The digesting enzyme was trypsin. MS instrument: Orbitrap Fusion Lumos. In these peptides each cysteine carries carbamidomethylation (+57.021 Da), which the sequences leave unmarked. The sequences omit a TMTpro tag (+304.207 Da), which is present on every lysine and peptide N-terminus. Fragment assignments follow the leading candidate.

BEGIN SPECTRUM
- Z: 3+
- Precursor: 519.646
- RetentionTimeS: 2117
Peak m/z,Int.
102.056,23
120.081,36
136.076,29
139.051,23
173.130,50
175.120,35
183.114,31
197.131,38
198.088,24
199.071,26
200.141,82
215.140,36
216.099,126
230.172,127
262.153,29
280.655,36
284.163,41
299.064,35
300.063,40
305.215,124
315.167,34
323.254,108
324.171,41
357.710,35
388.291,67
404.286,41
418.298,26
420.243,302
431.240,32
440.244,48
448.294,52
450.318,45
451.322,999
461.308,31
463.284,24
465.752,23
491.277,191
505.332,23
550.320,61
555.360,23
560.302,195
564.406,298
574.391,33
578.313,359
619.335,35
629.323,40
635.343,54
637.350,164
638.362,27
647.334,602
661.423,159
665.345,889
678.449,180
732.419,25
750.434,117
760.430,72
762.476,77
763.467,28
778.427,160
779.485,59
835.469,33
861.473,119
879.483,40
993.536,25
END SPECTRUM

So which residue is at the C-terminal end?
Lysine, written K.

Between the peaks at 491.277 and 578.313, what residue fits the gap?
The separation is 87.036, consistent with serine (S) at residue mass 87.032.

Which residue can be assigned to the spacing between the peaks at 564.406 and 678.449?
The interval measures 114.043 and matches asparagine (N), residue mass 114.043.

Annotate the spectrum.
451.322 [y1], 564.406 [y2], 678.449 [y3], 420.243 [b1], 491.277 [b2], 578.313 [b3], 665.345 [b4], 778.427 [b5], 879.483 [b6], 661.423 [y3-17], 762.476 [y4-17], 560.302 [b3-18], 647.334 [b4-18], 861.473 [b6-18], 463.284 [a2], 550.320 [a3], 637.350 [a4], 750.434 [a5], 197.131 [internal LT-18], 198.088 [internal TN-18], 215.140 [internal LT], 216.099 [internal TN], 305.215 [whole tag]

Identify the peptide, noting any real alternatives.
DASSLTNLK - 99%

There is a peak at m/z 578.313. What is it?
m/z 578.313 is assigned as b3, that is, the first 3 residues (DAS), charge 1+.